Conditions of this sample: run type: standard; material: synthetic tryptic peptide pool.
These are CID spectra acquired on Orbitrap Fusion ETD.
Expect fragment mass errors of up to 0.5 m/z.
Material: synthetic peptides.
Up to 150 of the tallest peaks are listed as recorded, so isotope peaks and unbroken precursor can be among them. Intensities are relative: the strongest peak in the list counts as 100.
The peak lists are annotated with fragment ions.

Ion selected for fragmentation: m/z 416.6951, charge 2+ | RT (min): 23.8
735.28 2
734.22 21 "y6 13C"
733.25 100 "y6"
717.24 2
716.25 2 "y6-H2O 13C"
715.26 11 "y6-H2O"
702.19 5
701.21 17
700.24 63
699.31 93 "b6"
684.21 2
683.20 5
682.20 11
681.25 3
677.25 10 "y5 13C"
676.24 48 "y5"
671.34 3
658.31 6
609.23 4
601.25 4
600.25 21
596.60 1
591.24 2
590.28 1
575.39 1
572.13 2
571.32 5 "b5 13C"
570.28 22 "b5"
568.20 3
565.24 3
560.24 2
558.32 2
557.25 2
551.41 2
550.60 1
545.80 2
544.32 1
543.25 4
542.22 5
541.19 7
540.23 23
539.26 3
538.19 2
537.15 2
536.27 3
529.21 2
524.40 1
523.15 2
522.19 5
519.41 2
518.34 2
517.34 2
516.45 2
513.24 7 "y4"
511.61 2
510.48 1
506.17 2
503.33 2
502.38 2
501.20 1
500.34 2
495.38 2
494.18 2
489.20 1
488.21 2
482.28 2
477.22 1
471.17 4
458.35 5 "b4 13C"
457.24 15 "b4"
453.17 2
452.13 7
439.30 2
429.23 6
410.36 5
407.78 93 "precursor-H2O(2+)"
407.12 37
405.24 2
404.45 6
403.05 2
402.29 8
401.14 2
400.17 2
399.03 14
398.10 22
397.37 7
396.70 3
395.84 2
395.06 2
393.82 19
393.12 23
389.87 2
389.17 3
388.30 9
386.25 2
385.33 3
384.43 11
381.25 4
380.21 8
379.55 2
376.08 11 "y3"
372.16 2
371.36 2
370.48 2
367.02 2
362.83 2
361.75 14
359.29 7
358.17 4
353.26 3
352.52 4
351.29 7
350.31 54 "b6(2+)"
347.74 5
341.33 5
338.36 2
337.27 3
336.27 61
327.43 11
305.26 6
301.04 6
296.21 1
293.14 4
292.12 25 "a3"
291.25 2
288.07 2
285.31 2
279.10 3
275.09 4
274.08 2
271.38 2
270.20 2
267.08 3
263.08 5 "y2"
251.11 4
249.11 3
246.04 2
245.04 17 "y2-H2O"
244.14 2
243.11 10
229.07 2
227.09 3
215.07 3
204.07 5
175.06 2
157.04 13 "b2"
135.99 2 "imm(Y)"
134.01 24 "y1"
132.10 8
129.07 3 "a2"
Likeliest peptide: VGYHLED
Match confidence: 0.99
Molecular formula: C37H53N9O13
Calculated mass: 831.3763 Da
Precursor error: -0.8 ppm
Termini: one end was not made by the enzyme